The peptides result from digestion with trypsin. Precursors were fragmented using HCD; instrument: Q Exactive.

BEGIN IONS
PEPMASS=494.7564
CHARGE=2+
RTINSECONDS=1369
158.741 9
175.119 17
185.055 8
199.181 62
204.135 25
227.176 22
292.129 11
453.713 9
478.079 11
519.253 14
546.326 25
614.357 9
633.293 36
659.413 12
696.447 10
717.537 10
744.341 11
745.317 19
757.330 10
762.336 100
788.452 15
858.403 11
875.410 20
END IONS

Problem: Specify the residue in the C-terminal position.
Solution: The residue is arginine (R).

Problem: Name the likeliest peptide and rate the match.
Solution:
* LLENTENR [99%]

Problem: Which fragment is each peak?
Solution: 175.12 y1 | 199.18 a2 | 227.18 b2 | 519.25 y4 | 633.29 y5 | 745.32 y6-NH3 | 762.34 y6 | 858.40 y7-NH3 | 875.41 y7

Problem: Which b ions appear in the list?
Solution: b2.

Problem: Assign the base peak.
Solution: The peak at m/z 762.336 comes from y6, that is, the last 6 residues (ENTENR), charge 1+.